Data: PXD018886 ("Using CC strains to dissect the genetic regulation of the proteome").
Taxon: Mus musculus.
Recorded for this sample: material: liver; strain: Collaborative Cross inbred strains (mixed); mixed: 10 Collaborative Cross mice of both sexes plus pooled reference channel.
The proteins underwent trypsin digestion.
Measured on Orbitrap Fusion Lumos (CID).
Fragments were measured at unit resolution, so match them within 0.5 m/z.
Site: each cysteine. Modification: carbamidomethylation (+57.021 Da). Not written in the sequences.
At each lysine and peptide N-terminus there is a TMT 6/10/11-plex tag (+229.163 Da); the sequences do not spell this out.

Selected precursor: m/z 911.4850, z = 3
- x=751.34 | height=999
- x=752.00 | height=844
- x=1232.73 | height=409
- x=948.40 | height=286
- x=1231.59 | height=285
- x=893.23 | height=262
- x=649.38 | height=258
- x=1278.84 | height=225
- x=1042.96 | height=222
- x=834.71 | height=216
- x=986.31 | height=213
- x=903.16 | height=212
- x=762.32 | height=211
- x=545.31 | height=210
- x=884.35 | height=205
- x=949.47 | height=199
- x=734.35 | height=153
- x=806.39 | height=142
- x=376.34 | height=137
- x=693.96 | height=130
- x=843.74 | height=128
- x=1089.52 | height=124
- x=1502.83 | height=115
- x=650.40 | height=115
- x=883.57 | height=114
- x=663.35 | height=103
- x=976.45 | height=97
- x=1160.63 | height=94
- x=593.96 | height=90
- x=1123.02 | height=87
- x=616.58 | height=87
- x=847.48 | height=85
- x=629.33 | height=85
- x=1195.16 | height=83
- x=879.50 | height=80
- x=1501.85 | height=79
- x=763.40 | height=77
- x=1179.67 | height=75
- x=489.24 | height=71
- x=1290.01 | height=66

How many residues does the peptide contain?
Residues: 17.

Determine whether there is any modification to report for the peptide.
No, nothing to report.

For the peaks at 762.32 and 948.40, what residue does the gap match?
It works out to 186.08, which fits tryptophan (W) (residue mass 186.08).

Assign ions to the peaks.
376.34: y1 +K | 489.24: y2 +L | 649.38: y3 +C | 762.32: y4 +L | 948.40: y5 +W | 1231.59: y8 +PSV | 616.58: y8++ | 903.16: y13++ | 593.96: b6++ | 629.33: b7++ +A | 693.96: b8++ +E | 1501.85: b9 +D | 751.34: b9++ | 843.74: b11++ +PS | 893.23: b12++ +V | 986.31: b13++ +W | 1042.96: b14++ +L | 1123.02: b15++ +C | 834.71: b11-H2O++ or b11-NH3++ | 884.35: b12-NH3++ or b12-H2O++ | 650.40: y3 13C | 763.40: y4 13C | 949.47: y5 13C

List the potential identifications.
DKPEEEAEDPSVWLCLK [near certain]